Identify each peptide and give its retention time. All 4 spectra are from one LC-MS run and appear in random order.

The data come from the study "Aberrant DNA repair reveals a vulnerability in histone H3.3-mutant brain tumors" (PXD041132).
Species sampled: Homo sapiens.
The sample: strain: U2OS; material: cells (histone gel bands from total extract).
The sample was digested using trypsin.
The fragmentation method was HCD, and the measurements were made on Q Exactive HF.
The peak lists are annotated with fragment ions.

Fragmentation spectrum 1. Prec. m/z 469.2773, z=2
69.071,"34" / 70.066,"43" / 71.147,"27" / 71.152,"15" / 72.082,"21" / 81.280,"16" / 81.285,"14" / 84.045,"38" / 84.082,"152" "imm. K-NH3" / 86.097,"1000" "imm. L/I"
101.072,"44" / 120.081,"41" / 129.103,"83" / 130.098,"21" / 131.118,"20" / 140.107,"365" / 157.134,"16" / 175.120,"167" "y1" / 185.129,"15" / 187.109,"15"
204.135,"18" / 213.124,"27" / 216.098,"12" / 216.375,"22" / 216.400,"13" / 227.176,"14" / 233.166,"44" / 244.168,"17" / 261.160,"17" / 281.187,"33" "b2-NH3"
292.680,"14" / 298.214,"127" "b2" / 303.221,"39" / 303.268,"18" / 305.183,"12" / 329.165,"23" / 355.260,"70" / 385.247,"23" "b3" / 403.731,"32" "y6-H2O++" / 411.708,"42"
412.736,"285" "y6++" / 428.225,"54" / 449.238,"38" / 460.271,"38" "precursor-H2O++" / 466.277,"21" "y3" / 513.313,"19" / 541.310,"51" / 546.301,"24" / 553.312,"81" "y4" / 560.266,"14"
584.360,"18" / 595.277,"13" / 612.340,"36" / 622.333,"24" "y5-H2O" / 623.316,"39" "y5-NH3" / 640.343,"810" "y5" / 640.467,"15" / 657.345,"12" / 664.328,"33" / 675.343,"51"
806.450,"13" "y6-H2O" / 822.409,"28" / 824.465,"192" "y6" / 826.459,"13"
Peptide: IK[+56.0262]SSYKR (high)
Elution time: 28.9 minutes

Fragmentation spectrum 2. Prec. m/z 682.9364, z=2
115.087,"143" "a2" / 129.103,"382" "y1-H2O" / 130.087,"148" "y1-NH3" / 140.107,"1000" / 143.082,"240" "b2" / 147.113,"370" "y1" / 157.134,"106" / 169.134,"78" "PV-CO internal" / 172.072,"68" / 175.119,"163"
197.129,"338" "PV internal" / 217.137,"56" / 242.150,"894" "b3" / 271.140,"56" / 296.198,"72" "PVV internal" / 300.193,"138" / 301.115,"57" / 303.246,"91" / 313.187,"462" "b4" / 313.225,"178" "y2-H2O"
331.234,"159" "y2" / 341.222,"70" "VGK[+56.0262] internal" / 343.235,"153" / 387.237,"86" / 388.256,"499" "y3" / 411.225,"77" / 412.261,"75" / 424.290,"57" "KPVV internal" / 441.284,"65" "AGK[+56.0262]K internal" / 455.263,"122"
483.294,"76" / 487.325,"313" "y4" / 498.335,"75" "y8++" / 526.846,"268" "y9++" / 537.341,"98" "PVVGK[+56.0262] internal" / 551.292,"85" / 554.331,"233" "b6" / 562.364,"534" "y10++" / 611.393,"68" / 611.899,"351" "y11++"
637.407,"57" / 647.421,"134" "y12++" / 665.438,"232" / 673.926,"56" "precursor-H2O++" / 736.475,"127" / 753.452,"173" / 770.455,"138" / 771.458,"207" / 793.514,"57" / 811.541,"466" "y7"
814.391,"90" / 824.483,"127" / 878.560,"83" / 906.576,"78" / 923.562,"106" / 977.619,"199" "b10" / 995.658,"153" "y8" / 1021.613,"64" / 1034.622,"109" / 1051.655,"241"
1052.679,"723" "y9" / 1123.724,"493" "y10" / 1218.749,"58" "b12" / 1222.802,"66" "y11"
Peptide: AAVAGK[+56.0262]KPVVGK[+56.0262]K (high)
Elution time: 39.5 minutes

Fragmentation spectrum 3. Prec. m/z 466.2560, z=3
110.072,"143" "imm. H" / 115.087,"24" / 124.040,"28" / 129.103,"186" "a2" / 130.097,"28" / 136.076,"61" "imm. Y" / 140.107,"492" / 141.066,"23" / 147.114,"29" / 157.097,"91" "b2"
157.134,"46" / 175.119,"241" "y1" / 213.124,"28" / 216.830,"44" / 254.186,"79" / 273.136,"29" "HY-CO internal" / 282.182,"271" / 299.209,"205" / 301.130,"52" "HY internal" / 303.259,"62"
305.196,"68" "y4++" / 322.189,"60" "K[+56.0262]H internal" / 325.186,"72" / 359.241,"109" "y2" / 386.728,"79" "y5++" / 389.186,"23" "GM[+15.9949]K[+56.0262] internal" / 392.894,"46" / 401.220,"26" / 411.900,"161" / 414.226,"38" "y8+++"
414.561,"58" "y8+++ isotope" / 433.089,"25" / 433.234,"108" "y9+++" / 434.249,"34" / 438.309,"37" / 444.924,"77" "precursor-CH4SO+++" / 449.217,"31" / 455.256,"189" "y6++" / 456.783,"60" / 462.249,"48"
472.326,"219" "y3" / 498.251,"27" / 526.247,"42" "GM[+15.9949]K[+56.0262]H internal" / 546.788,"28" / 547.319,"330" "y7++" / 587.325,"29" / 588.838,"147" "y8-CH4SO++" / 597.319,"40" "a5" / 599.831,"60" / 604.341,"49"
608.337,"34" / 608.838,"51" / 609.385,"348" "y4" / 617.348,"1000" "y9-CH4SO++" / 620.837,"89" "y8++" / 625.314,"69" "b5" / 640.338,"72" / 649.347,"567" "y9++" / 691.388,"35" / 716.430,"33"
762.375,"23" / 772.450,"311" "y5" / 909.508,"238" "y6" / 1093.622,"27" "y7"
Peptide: VGM[+15.9949]K[+56.0262]HYHLK[+56.0262]R (high)
Elution time: 39.5 minutes

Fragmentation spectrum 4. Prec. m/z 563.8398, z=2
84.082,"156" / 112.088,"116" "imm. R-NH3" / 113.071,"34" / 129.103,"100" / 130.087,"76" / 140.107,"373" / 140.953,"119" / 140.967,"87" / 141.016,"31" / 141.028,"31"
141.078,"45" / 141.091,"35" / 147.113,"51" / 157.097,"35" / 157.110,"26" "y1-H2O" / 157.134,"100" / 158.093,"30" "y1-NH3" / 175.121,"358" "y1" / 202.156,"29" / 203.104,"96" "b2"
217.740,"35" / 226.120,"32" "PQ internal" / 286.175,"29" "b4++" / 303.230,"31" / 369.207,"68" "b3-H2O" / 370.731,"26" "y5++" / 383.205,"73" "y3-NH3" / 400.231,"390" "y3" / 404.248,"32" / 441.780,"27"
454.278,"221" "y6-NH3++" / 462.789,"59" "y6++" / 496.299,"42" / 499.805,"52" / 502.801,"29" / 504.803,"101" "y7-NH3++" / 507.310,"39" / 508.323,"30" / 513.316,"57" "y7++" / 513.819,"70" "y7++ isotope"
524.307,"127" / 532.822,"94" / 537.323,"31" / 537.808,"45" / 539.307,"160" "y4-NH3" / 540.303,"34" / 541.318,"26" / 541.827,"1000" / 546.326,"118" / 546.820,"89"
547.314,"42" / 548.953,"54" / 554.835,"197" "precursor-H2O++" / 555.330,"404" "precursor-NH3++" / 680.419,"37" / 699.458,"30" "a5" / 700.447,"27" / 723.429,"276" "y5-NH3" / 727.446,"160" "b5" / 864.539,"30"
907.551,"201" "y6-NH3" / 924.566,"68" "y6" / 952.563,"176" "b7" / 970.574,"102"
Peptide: TTK[+56.0262]K[+56.0262]RPQR (high)
Elution time: 29.2 minutes